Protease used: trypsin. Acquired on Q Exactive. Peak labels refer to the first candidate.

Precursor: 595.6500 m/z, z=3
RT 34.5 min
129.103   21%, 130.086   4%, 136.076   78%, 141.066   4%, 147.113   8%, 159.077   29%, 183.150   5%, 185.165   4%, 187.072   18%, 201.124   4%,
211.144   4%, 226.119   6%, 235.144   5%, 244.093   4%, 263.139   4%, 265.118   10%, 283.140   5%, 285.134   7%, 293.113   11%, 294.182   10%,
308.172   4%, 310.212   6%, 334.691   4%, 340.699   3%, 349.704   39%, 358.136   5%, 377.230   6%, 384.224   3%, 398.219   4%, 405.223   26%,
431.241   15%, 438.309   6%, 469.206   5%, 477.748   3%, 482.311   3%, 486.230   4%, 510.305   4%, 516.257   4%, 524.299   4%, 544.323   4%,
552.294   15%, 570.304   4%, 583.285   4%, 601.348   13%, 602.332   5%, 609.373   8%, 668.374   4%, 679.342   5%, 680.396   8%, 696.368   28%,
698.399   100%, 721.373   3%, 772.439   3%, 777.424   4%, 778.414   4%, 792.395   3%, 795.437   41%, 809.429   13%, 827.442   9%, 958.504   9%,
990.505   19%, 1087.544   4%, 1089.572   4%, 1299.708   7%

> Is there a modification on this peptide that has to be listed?
No modification to report.

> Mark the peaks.
147.11  y1 +K
294.18  y2 +F
431.24  y3 +H
544.32  y4 +L
601.35  y5 +G
698.40  y6 +P
349.70  y6^2+
827.44  y7 +E
990.51  y8 +Y
1089.57  y9 +V
1299.71  y11 +PI
187.07  b2 +DA
244.09  b3 +G
358.14  b4 +N
486.23  b5 +K
583.29  b6 +P
696.37  b7 +I
795.44  b8 +V
398.22  b8^2+
958.50  b9 +Y
1087.54  b10 +E
129.10  y1-H2O
130.09  y1-NH3
809.43  y7-H2O
405.22  y7-H2O^2+
469.21  b5-NH3
283.14  b6-H2O^2+
679.34  b7-NH3
777.42  b8-H2O
778.41  b8-NH3
159.08  a2
668.37  a7
183.15  internal PI-CO
211.14  internal PI
235.14  internal VY-CO
263.14  internal VY
265.12  internal YE-CO
285.13  internal HF
293.11  internal YE
308.17  internal GLH
310.21  internal PIV
438.31  internal KPIV
552.29  internal PGLHF
136.08  imm Y

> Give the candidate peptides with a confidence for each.
DAGNKPIVYEPGLHFK [99%]

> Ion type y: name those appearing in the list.
y1, y2, y3, y4, y5, y6, y7, y8, y9 and y11.